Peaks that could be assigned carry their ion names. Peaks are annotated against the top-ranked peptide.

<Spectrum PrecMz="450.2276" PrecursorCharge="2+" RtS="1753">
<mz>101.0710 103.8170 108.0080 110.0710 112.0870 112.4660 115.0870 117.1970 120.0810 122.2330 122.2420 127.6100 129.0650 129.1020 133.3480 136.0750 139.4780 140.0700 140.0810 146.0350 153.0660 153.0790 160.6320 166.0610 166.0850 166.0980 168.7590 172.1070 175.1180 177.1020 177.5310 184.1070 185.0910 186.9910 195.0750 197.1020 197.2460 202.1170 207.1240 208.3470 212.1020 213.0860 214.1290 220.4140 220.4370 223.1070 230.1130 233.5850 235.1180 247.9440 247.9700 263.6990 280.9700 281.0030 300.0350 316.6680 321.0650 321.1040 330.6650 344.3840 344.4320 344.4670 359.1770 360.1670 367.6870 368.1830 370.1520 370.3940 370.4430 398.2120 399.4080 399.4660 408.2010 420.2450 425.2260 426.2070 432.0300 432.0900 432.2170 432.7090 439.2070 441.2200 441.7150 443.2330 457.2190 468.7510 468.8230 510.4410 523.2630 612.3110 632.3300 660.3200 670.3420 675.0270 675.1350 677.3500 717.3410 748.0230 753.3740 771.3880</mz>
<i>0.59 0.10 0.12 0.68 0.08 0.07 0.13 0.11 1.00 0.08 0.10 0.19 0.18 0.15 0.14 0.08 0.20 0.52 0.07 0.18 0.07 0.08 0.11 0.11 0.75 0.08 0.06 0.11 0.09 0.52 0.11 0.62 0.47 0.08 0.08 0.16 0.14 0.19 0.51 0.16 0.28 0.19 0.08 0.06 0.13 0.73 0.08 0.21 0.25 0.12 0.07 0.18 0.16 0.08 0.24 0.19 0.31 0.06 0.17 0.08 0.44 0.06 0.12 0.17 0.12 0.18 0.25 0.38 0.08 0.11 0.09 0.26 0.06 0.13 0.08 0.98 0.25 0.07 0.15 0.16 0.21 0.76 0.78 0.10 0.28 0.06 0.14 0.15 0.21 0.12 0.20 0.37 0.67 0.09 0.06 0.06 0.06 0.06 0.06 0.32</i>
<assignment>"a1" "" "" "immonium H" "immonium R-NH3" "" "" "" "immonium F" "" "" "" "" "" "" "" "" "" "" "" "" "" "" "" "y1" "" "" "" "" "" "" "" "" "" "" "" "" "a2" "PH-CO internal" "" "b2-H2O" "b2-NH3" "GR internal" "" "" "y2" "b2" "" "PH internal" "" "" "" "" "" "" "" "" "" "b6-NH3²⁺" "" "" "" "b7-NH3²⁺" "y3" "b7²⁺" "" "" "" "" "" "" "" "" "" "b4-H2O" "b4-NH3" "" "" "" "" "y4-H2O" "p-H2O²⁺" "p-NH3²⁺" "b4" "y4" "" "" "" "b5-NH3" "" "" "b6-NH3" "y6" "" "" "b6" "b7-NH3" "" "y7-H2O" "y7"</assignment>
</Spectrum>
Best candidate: QTGRPHGF
Match confidence: 99%
PTMs: none
Precursor error: -0.3 ppm
Share of listed intensity explained: 50%
Cleavages seen: 6 of 7
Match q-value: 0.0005
Measured neutral mass: 898.441 Da
Cleavage: one end was not made by the enzyme

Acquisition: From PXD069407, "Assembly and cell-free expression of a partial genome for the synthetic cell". Sample conditions: material: cell-free expression reaction (PURE system); time: 16 h at 37 °C; extract: tryptic digest. Digestion of the proteins employed trypsin. Recorded on Q Exactive.